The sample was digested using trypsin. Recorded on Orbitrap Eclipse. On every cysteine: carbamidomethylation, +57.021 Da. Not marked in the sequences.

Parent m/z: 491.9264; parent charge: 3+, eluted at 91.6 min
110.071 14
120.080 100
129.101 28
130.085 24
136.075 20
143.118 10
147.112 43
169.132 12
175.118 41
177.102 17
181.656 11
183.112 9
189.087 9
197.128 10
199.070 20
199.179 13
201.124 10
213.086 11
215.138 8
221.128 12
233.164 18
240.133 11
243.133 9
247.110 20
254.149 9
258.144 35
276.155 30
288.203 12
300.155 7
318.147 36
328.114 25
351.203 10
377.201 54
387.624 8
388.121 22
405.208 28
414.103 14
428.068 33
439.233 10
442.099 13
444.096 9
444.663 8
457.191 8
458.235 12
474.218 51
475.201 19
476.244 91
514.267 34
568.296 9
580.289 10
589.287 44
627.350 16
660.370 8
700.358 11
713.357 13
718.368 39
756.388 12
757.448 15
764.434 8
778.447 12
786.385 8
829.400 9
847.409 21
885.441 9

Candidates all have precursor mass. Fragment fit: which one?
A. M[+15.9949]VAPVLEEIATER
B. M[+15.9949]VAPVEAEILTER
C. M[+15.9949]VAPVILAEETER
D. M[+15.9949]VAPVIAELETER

It's A: M[+15.9949]VAPVLEEIATER. Matched ions (b and y): 11 for A, 5 for B, 7 for C and 7 for D.

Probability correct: 99%
Peak labels: 175.118 [y1]; 183.112 [b2-64]; 247.110 [b2]; 254.149 [b3-64]; 318.147 [b3]; 351.203 [b4-64]; 405.208 [y3]; 458.235 [y4-18]; 476.244 [y4]; 514.267 [b5]; 568.296 [internal-PVLEE]; 627.350 [b6]; 700.358 [y6-18]; 718.368 [y6]; 756.388 [b7]; 829.400 [y7-18]; 847.409 [y7]; 885.441 [b8]